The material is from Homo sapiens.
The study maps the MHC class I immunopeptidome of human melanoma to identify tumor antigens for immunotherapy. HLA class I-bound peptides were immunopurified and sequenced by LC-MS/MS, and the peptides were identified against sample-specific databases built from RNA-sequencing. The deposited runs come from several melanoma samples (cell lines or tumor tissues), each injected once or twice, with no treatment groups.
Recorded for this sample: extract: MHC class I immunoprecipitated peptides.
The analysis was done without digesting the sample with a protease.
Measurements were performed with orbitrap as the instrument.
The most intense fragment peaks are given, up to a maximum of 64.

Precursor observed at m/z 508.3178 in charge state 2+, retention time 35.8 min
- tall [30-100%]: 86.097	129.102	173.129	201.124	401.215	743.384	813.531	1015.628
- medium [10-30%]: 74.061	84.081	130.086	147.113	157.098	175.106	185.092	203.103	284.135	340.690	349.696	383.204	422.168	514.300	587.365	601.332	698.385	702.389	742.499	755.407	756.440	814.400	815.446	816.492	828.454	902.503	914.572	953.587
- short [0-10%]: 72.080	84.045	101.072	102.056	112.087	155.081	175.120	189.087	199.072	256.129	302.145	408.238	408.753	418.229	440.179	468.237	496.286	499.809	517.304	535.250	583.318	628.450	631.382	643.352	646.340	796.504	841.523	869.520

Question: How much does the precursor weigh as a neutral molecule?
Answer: M = (m/z − 1.00728) × 2 = 1014.621 Da.

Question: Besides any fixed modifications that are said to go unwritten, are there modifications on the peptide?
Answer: No reportable modification.

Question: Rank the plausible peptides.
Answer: TTANVRIIK
Conf.: confident

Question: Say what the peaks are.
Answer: 72.08 = imm(V), 74.06 = a1, 84.08 = imm(K-NH3), 86.10 = imm(L/I), 112.09 = imm(R-NH3), 129.10 = y1-H2O, 130.09 = y1-NH3, 147.11 = y1, 175.11 = a2, 185.09 = b2-H2O, 203.10 = b2, 256.13 = b3-H2O, 499.81 = precursor-NH3(2+), 628.45 = y5, 643.35 = b6, 742.50 = y6, 756.44 = b7, 796.50 = y7-NH3, 813.53 = y7, 841.52 = a8, 869.52 = b8, 914.57 = y8, 1015.63 = precursor